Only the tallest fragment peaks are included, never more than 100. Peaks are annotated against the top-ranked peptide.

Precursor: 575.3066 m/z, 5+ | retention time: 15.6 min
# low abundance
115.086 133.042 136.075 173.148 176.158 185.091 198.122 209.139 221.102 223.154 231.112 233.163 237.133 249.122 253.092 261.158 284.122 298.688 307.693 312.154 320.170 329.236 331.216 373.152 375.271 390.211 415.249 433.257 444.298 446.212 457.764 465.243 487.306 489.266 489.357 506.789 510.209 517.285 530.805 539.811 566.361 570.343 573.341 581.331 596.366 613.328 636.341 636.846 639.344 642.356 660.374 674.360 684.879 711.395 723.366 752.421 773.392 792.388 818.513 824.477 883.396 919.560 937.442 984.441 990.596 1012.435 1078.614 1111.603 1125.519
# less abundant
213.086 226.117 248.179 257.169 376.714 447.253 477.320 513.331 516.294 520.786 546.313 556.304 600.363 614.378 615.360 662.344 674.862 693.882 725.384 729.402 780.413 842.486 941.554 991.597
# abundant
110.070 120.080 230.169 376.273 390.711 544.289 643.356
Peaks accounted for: {"110.070": "immonium H", "120.080": "immonium F", "185.091": "int. PD-CO", "198.122": "int. PQ-CO", "209.139": "int. VH-CO", "213.086": "int. PD", "226.117": "int. PQ", "230.169": "tag ion", "233.163": "int. IF-CO", "237.133": "int. VH", "253.092": "int. DH", "261.158": "int. IF", "284.122": "int. APD", "298.688": "y3-H2O 2+", "307.693": "y3 2+", "312.154": "int. PDV", "373.152": "int. PQM[Oxidation]", "376.273": "y1", "390.711": "b6 2+", "415.249": "b3", "447.253": "b7 2+", "465.243": "int. HVID", "477.320": "y2", "510.209": "int. PQM[Oxidation]H", "516.294": "a4", "517.285": "y11 3+", "520.786": "b8 2+", "530.805": "y7-H2O 2+", "539.811": "y7 2+", "544.289": "b4", "556.304": "b9 2+", "581.331": "y8-CH4SO 2+", "596.366": "y3-H2O", "613.328": "y8 2+", "614.378": "y3", "615.360": "a5", "643.356": "b5", "662.344": "b11 2+", "711.395": "y4-H2O", "729.402": "y4", "752.421": "a6", "780.413": "b6", "824.477": "y5-H2O", "842.486": "y5", "941.554": "y6", "1078.614": "y7", "1111.603": "b9"}
Best match: [TMT6plex]-GGAEVHIFAPDVPQM[Oxidation]HVIDHTK[TMT6plex] (firm, 99%)
Monoisotopic mass: 2871.5107 Da; Error: -4.9 ppm; Share of listed intensity explained: 73%; Precursor neutral mass: 2871.497 Da

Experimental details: Protease used: trypsin. Fragmentation type: HCD.